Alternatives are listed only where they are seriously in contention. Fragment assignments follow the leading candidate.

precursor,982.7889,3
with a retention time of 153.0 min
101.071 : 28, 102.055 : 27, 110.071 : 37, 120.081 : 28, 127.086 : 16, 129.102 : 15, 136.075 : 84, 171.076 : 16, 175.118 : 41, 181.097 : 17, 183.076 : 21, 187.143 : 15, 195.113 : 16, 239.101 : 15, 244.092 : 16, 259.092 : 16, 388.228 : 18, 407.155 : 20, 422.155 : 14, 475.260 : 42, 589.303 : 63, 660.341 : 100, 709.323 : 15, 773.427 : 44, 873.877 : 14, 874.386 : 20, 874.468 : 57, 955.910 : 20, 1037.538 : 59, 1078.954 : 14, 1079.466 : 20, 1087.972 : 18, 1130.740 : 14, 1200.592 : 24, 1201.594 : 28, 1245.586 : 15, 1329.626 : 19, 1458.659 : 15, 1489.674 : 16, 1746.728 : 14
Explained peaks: 175.12 (y1), 388.23 (y3), 475.26 (y4), 589.30 (y5), 660.34 (y6), 773.43 (y7), 874.47 (y8), 1037.54 (y9), 1200.59 (y10), 1329.63 (y11), 407.16 (b3), 1245.59 (b11), 709.32 (b13^2+), 873.88 (b16^2+), 1078.95 (b19-NH3^2+), 244.09 (int. DQ), 259.09 (int. EE), 422.16 (int. EEY), 101.07 (immonium Q), 102.06 (immonium E), 110.07 (immonium H), 136.08 (immonium Y), 874.39 (b16^2+ isotope), 1201.59 (y10 isotope)
Ranking: {"YDQILHMTTAADGAEEYYTLANSNVR": "99%"}
Mods: none
Chemical formula: C127H192N34O45S
Calculated mass: 2945.3502 Da
Error: -1.8 ppm
From protein: BMA-UNC-132 (Bma-unc-132, A0A1I9GCW8)
Taxon: Brugia malayi
Precursor neutral mass: 2945.345 Da
Order not fixed by the main ion series: Y1-Q3, I4-A11, D12-G13, A14-E15, N24-V25

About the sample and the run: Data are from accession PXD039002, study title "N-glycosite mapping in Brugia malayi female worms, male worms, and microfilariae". Sample source (organism): Brugia malayi. Sample conditions: material: whole worms; time: adult male; treatment: PNGase F deglycosylation in 18O water; extract: total tryptic peptides (no enrichment). The protein sample was treated with trypsin for digestion. The mass spectrometer used for acquisition was Q Exactive.